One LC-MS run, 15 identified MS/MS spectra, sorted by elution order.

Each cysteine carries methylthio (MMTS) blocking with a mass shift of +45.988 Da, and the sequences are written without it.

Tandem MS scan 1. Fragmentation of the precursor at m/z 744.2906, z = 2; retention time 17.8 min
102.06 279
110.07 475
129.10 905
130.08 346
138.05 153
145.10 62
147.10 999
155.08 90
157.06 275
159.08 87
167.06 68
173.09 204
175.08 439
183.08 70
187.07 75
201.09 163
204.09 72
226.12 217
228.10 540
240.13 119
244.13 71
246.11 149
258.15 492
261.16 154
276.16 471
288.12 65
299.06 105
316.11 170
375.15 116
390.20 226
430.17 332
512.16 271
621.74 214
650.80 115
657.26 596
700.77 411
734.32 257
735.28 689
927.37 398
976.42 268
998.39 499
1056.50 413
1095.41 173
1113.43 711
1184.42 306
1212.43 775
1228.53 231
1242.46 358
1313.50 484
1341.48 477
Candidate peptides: {"SSAEDAGEEQGEEK plus a sodium ion in place of a proton (+21.982 Da), site not determined": "fairly high, 90%"}
Neutral mass: 1486.567 Da
Fragment ions:
1212.43	b12
1113.43	y10
735.28	parent-H2O²⁺
657.26	y12²⁺
228.10	b3-H2O
998.39	y9
258.15	y2-H2O
1313.50	y12
1341.48	b13
276.16	y2
700.77	y13²⁺
927.37	y8
1242.46	y11
102.06	Imm-E
157.06	b2-H2O
621.74	y11²⁺
173.09	int(AE-CO)
1095.41	y10-H2O
316.11	int(AED)
201.09	int(AE)
246.11	b3
375.15	b4
159.08	int(SA)
187.07	int(DA)
183.08	int(AE-H2O)
288.12	int(SAE)

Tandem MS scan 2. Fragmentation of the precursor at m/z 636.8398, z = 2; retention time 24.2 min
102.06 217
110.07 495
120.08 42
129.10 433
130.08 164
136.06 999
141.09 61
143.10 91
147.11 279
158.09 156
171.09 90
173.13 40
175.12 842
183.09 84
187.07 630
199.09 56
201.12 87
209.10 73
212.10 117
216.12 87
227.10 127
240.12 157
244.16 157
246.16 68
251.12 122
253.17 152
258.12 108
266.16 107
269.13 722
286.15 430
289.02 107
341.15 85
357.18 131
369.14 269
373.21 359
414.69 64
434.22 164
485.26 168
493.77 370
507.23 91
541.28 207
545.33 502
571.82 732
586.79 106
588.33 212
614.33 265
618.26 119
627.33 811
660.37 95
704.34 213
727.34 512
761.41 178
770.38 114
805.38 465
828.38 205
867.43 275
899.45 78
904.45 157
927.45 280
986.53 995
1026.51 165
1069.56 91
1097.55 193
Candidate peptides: {"ERPQTDTVVAR at M+1": "high, 99%"}
Formula: C52H90N18O19
Backbone bonds with an ion: 9 of 10
From protein: R3H domain and coiled-coil containing 1 (R3HCC1, A0A8V0ZIZ7)
Position in protein: 570-580
Neutral mass: 1271.665 Da (M+1 peak)
Order not shown by the fragments: P3-Q4
Fragment ions:
986.53	y9
175.12	y1
627.33	parent-H2O²⁺
571.82	y10²⁺
269.13	b2-NH3
727.34	b6
545.33	y5
286.15	b2
493.77	y9²⁺
927.45	b8
102.06	a1
828.38	b7
1097.55	b10
761.41	y7
485.26	y9-NH3²⁺
1026.51	b9
158.09	y1-NH3
660.37	y6
1069.56	a10
201.12	int(TV)
246.16	y2
414.69	b7²⁺
173.13	int(TV-CO)

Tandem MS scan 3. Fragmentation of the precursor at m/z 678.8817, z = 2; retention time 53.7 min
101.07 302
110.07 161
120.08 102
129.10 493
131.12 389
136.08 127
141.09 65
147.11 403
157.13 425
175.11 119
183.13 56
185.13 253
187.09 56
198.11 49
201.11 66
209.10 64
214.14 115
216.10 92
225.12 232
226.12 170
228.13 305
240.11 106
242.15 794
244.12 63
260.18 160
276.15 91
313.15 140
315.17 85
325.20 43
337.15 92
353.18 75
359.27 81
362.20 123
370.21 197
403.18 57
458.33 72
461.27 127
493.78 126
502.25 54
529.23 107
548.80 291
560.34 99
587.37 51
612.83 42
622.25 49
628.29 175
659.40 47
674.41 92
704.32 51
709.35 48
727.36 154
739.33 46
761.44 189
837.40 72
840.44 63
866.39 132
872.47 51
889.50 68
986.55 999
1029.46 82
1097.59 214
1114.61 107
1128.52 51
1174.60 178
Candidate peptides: {"LQQPQSSEVVIK at M+1": "high, 99%"}
Formula: C59H102N16O20
Backbone bonds with an ion: 9 of 11
From protein: Ig-like domain-containing protein (TPPNR1L, A0A8V0YKX8)
Position in protein: 238-249
Neutral mass: 1355.749 Da (M+1 peak)
Order not shown by the fragments: L1-Q2, V10-I11
Fragment ions:
986.55	y9
242.15	b2
147.11	y1
101.07	Imm-Q
548.80	y10-H2O²⁺
225.12	b2-NH3
1097.59	y10-NH3
370.21	b3
761.44	y7
628.29	int(PQSSEV)
226.12	int(QP)
313.15	int(PQS)
493.78	y9²⁺
529.23	int(PQSSE)
1114.61	y10
216.10	int(QS)
674.41	y6
359.27	y3
353.18	b3-NH3
458.33	y4
889.50	y8
403.18	int(SSEV)
872.47	y8-NH3
587.37	y5
612.83	y11-H2O²⁺

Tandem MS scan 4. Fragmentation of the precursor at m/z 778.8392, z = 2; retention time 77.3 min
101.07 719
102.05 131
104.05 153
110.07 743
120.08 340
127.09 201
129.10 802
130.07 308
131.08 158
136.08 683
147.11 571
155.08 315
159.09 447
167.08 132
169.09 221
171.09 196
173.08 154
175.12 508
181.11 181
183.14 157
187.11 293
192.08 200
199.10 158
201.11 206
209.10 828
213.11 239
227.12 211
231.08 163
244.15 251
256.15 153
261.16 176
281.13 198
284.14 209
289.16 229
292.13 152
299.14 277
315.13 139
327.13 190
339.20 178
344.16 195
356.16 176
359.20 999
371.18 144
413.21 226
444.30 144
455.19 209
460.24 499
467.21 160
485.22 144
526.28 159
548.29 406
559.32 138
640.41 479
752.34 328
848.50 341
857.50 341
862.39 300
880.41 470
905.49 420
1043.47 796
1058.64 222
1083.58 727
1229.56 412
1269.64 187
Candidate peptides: {"GDGPWYQYETPDK at M+1": "high, 99%"}
Formula: C71H94N16O24
Backbone bonds with an ion: 7 of 12
Neutral mass: 1555.664 Da (M+1 peak)
Order not shown by the fragments: G1-P4, Y8-E9, P11-D12
Fragment ions:
359.20	y3
1043.47	y8
101.07	Imm-Q
136.08	Imm-Y
147.11	y1
460.24	y4
880.41	y7
1229.56	y9
752.34	y6
862.39	y7-H2O
299.14	a4
455.19	int(YQY)
327.13	b4

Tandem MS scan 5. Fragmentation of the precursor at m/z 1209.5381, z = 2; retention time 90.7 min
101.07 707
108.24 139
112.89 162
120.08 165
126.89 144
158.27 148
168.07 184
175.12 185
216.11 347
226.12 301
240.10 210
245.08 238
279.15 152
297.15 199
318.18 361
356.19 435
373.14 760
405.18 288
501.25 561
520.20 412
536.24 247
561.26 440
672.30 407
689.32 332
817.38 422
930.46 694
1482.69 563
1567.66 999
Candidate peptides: {"DEQFEQSAYNFQLQQNEGNK at M+1": "fairly high, 90%"}
Formula: C103H149N29O39
Backbone bonds with an ion: 9 of 19
From protein: Bridging integrator 2 (BIN2, Q5ZKL7)
Position in protein: 38-57
Neutral mass: 2417.062 Da (M+1 peak)
Order not shown by the fragments: D1-E2, E5-A8, Y9-Q12, N16-E17, G18-K20
Fragment ions:
373.14	b3
101.07	Imm-Q
930.46	y8
1482.69	y12
561.26	y5
817.38	y7
520.20	b4
672.30	y6-NH3
318.18	y3
689.32	y6
405.18	int(EQF)
245.08	b2
120.08	Imm-F

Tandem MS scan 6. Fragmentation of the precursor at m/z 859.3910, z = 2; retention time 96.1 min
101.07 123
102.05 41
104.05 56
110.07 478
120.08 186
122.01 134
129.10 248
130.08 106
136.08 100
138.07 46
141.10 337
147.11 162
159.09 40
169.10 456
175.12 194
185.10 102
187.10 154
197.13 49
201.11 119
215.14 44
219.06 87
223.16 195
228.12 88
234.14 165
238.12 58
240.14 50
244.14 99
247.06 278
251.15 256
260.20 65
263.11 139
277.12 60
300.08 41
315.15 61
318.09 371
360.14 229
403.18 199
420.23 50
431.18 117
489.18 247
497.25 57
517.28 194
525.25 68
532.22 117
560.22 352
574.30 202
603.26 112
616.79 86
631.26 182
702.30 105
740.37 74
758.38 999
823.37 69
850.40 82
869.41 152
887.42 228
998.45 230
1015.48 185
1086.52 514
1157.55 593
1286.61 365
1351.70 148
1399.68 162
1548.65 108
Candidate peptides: {"APCLEAAQEPSGPWSK at M+1": "high, 99%"}
Formula: C74H113N19O24S2
Backbone bonds with an ion: 14 of 15
From protein: Vigilin (HDLBP, P81021)
Position in protein: 51-66
Neutral mass: 1716.767 Da (M+1 peak)
Order not shown by the fragments: P10-S11
Fragment ions:
758.38	y7
1157.55	y11
1086.52	y10
318.09	b3
1286.61	y12
560.22	b5
141.10	a2
247.06	int(PC)
129.10	y1-H2O
489.18	int(PCLE)
998.45	y9-NH3
360.14	int(PCL)
887.42	y8
574.30	y5
403.18	a4
517.28	y4
1015.48	y9
631.26	b6
234.14	y2
147.11	y1
1399.68	y13
869.41	y8-H2O
101.07	Imm-Q
532.22	a5
431.18	b4
603.26	a6
1548.65	y14
702.30	b7
219.06	int(PC-CO)
740.37	y7-H2O
823.37	y15²⁺
525.25	int(PSGPW)
420.23	y3
300.08	b3-H2O
159.09	Imm-W

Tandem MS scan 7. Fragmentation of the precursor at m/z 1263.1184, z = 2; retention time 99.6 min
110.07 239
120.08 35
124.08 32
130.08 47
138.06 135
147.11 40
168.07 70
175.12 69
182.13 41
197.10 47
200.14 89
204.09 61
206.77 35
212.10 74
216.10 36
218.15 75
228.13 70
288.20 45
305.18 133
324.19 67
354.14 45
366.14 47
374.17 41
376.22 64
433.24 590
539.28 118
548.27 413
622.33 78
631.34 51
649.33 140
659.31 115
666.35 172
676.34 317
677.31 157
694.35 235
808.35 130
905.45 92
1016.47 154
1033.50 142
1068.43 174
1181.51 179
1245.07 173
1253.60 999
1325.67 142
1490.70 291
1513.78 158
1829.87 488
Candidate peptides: {"QVIESHPNQPLVIMEMEN[+0.9840]GASAK at M+2": "fairly high, 90%"}
Formula: C107H175N29O37S2
Backbone bonds with an ion: 15 of 22
Neutral mass: 2524.222 Da (M+2 peak)
Order not shown by the fragments: Q1-V2, I3-H6, P7-N8, P10-L11, M14-E15
Fragment ions:
1253.60	parent-NH3²⁺
433.24	y5
1829.87	y17
548.27	y6
676.34	b6-H2O
1490.70	y14
110.07	Imm-H
694.35	b6
1181.51	y11
1068.43	y10
666.35	a6
677.31	y7
1016.47	b9-NH3
1033.50	b9
1325.67	b12-NH3
305.18	y3
808.35	y8
539.28	b5-H2O
905.45	b8
200.14	a2
622.33	b11²⁺
218.15	y2
212.10	int(PN)
228.13	b2
324.19	b3-NH3
376.22	y4
130.08	y1-NH3
354.14	int(ESH)
374.17	int(IME)
147.11	y1
216.10	int(GAS)

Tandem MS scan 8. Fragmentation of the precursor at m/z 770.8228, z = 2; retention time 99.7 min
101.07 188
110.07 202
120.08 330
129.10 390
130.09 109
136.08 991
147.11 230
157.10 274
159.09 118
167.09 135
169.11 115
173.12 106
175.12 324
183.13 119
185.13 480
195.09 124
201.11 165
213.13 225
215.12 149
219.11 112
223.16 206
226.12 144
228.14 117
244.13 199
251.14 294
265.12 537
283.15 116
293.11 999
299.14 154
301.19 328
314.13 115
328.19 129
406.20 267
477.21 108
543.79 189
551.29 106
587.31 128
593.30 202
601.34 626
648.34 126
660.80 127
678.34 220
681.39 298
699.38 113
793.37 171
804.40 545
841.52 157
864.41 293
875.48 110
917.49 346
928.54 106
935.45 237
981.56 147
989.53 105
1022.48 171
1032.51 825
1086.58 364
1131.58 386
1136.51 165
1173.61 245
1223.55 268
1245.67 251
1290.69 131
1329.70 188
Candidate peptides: {"CAPSNSAADLLCQR": "fairly high, 90%"}
Formula: C59H101N19O21S4
Backbone bonds with an ion: 9 of 13
From protein: Putative helicase MOV-10 (MOV10, Q5ZKD7)
Position in protein: 545-558
Neutral mass: 1539.631 Da
Order not shown by the fragments: C1-A2, L10-Q13
Fragment ions:
175.12	y1
864.41	y7
1223.55	y11
935.45	y8
678.34	y5
1022.48	y9
793.37	y6
1136.51	y10
660.80	y12²⁺

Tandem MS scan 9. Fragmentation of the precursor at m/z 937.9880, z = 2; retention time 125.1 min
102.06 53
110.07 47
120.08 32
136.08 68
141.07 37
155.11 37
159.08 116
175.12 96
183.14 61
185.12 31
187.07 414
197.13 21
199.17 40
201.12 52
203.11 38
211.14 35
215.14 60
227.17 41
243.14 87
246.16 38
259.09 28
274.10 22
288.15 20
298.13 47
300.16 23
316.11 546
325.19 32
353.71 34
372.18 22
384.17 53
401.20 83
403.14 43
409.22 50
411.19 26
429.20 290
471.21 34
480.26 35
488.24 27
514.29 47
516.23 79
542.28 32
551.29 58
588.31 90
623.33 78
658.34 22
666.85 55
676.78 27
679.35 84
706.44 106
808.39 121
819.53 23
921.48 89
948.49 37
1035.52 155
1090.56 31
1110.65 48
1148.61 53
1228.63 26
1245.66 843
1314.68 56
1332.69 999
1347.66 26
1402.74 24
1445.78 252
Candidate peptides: {"GEELISPLNLEQAAYAR at M+1": "high, 99%"}
Formula: C82H132N22O28
Backbone bonds with an ion: 13 of 16
From protein: Unconventional myosin-Ic (MYO1C, Q5ZLA6)
Position in protein: 327-343
Neutral mass: 1873.961 Da (M+1 peak)
Order not shown by the fragments: G1-E2, A16-R17
Fragment ions:
1332.69	y12
1245.66	y11
316.11	b3
187.07	b2
429.20	b4
1445.78	y13
1035.52	y9
808.39	y7
159.08	a2
921.48	y8
243.14	int(EL)
679.35	y6
401.20	a4
623.33	y11²⁺
136.08	Imm-Y
215.14	int(EL-CO)
551.29	y5
1314.68	y12-H2O
666.85	y12²⁺
102.06	Imm-E
1148.61	y10
409.22	y3
514.29	a5
246.16	y2
211.14	int(PL)
542.28	b5
325.19	int(PLN)
259.09	int(EE)
411.19	b4-H2O
1228.63	y11-NH3

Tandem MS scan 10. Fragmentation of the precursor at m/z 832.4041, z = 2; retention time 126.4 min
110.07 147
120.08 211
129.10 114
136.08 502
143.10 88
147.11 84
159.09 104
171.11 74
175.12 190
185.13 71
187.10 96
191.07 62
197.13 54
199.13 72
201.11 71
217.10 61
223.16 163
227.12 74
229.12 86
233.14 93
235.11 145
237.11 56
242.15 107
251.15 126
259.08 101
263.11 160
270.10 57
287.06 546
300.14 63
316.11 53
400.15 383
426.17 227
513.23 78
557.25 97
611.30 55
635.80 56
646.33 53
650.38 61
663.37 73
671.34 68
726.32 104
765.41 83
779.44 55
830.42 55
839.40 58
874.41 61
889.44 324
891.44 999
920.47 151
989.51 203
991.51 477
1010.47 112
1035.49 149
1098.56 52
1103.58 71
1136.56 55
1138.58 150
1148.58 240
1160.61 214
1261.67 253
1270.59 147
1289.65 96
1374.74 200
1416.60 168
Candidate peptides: {"CHLIIDEQPLMFR at M+3": "fairly high, 90%"}
Formula: C73H117N19O19S3
Backbone bonds with an ion: 7 of 12
From protein: LIM domain-containing protein (LIMS2, A0A8V0ZQ85)
Position in protein: 184-196
Neutral mass: 1662.794 Da (M+3 peak)
Order not shown by the fragments: C1-H2, E7-Q8, P9-F12
Fragment ions:
287.06	b2
400.15	b3
1261.67	y10
1148.58	y9
120.08	Imm-F
1374.74	y11
175.12	y1
920.47	y7
1035.49	y8
110.07	Imm-H
513.23	b4
663.37	y5
646.33	y5-NH3

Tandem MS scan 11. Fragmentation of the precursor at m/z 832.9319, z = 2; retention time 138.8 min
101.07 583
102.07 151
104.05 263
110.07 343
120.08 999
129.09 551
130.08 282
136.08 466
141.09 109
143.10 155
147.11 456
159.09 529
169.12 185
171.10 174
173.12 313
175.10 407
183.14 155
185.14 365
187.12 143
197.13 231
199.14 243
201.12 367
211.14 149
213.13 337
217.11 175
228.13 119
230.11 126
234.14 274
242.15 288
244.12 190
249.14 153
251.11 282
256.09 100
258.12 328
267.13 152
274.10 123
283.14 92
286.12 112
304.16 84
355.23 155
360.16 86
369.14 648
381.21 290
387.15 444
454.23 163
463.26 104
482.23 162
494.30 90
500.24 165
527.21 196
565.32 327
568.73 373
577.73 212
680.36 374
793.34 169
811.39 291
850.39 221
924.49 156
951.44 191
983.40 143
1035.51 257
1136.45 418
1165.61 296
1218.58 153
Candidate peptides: {"EEQIIQLMN[+0.9840]AIFSK": "fairly high, 95%"}
Formula: C74H121N17O24S
Backbone bonds with an ion: 8 of 13
Neutral mass: 1663.849 Da
Order not shown by the fragments: E1-Q3, I5-Q6, N9-A10, S13-K14
Fragment ions:
120.08	Imm-F
369.14	b3-H2O
101.07	Imm-Q
387.15	b3
680.36	y6
1165.61	y10
811.39	y7
381.21	y3
234.14	y2
104.05	Imm-M
1035.51	y9-NH3
500.24	b4
454.23	y8-NH3²⁺
482.23	b4-H2O
924.49	y8
355.23	int(QII)
494.30	y4
360.16	int(LMN[+0.9840])

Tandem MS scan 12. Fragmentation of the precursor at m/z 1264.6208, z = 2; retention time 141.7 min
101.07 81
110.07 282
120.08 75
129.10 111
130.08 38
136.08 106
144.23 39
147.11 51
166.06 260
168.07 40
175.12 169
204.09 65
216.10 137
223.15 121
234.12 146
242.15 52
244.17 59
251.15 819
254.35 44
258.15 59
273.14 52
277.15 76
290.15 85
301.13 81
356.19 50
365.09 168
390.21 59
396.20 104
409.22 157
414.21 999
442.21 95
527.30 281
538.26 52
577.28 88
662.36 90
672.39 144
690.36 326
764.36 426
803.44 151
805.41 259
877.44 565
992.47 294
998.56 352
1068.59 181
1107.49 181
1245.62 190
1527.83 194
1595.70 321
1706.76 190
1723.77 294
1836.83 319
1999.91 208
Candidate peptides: {"IHYLYLQNNFIDDLPEESFR at M+2": "high, 99%"}
Formula: C117H168N28O35
Backbone bonds with an ion: 13 of 19
From protein: Keratocan (PRELP, A0A8V1A1E8)
Position in protein: 155-174
Neutral mass: 2527.227 Da (M+2 peak)
Order not shown by the fragments: I1-H2, N8-I11, P15-E16, S18-F19
Fragment ions:
414.21	b3
251.15	b2
877.44	y7
764.36	y6
690.36	b5
1595.70	y13
992.47	y8
1723.77	y14
110.07	Imm-H
527.30	b4
1999.91	y16
1706.76	y14-NH3
1107.49	y9
175.12	y1
409.22	y3
803.44	b6
223.15	a2
136.08	Imm-Y
396.20	b3-H2O
662.36	a5
577.28	int(HYLY)
301.13	int(HY)
101.07	Imm-Q
277.15	int(YL)
120.08	Imm-F
538.26	y4
242.15	int(LQ)
273.14	int(HY-CO)
356.19	int(LQN)

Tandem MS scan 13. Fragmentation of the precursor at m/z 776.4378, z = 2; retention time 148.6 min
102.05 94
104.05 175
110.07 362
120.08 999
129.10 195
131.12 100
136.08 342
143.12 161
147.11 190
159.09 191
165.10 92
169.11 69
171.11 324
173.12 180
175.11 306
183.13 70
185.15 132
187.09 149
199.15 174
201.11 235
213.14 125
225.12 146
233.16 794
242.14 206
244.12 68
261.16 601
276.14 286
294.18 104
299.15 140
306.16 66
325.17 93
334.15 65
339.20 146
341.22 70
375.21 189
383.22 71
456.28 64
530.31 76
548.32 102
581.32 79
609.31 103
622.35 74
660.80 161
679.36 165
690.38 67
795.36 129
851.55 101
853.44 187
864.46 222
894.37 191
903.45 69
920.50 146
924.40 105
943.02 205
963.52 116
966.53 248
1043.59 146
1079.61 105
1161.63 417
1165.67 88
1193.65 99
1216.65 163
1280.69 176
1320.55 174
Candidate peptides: {"AVVSNLLDELLAHR at M+2": "high, 99%"}
Formula: C68H116N20O21
Backbone bonds with an ion: 7 of 13
From protein: Caspase 1 (CASP1, A0A8V1AL60)
Position in protein: 20-33
Neutral mass: 1550.861 Da (M+2 peak)
Order not shown by the fragments: A1-V2, D8-L11, A12-R14
Fragment ions:
110.07	Imm-H
171.11	b2
966.53	y8
853.44	y7
1280.69	y11
143.12	a2
339.20	b4-H2O
1079.61	y9
1193.65	y10
102.05	Imm-E
383.22	y3
690.38	y12²⁺

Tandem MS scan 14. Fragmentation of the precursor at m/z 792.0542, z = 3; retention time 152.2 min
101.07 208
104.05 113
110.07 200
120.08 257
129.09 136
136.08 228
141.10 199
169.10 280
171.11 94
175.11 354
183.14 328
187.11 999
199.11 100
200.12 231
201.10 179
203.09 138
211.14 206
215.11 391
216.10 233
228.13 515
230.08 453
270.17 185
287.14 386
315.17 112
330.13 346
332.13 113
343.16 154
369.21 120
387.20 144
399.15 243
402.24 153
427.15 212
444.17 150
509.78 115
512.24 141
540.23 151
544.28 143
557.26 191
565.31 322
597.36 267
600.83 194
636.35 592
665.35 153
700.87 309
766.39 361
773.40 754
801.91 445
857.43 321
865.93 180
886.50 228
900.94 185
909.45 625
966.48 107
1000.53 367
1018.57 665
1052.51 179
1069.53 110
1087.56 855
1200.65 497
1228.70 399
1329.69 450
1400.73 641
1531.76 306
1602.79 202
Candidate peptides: {"N[+0.9840]VDNLSQAMAELSNLHAYNLR": "fairly high, 95%"}
Formula: C100H160N30O35S
Backbone bonds with an ion: 16 of 20
From protein: Hemoglobin subunit alpha-D (HBAD, P02001)
Position in protein: 72-92
Neutral mass: 2373.141 Da
Order not shown by the fragments: N1-D3, N19-R21
Fragment ions:
187.11	a2
1087.56	y9
773.40	y6
1400.73	y12
909.45	y16²⁺
636.35	y5
228.13	int(NL)
1200.65	y10
230.08	int(DN)
1329.69	y11
801.91	y14²⁺
287.14	int(SQA)
1000.53	y8
766.39	y13²⁺
330.13	b3
565.31	y4
857.43	y15-NH3²⁺
700.87	y12²⁺
1531.76	y13
216.10	int(SQ)
136.08	Imm-Y
886.50	y7
427.15	b4-NH3
101.07	Imm-Q
1602.79	y14
110.07	Imm-H
600.83	y10²⁺
557.26	b5
900.94	y16-NH3²⁺
865.93	y15²⁺
343.16	int(DNL)
402.24	y3
665.35	y11²⁺
540.23	b5-NH3
444.17	b4
387.20	y6²⁺
544.28	y9²⁺
203.09	int(AM)
104.05	Imm-M
332.13	int(MAE)
315.17	int(NLS)

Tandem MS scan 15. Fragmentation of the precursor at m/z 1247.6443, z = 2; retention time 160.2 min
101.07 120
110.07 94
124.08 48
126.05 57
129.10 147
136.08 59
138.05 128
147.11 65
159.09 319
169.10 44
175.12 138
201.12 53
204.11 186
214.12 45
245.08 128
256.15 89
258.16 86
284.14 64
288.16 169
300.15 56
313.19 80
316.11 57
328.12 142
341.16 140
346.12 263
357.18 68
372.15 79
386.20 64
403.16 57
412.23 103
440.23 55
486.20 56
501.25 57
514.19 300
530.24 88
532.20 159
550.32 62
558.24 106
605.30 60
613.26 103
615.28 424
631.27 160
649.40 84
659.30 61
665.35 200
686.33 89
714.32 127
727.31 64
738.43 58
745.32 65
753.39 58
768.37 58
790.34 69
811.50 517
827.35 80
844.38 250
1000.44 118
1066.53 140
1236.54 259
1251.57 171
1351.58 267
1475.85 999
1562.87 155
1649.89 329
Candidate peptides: {"DETWVNVSSPPLLEDPVLNAIGK at M+1": "fairly high, 90%"}
Formula: C112H177N27O37
Backbone bonds with an ion: 10 of 22
From protein: Aldo-keto reductase family 1 member D1 (AKR1D1, A0A8V0YLK1)
Position in protein: 278-300
Neutral mass: 2493.274 Da (M+1 peak)
Order not shown by the fragments: D1-E2, P10-D15, P16-G22
Fragment ions:
1475.85	y14
811.50	y8
159.09	Imm-W
514.19	b4-H2O
346.12	b3
844.38	b7
665.35	int(PPLLED)
631.27	b5
532.20	b4
1562.87	y15
129.10	y1-H2O
328.12	b3-H2O
245.08	b2
1000.44	b9-H2O
613.26	b5-H2O
313.19	int(VNV)
827.35	b7-NH3
147.11	y1
745.32	b6
727.31	b6-H2O
550.32	int(PPLLE)
738.43	y14²⁺
501.25	int(TWVN)
214.12	int(VN)

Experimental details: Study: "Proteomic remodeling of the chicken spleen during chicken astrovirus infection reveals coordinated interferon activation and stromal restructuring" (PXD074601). Sampled organism(s): Gallus gallus. Sample conditions: strain: specific-pathogen-free White Leghorn; material: spleen; time: 4 days post-infection. The digest was prepared with trypsin. Instrument for these spectra: Q Exactive.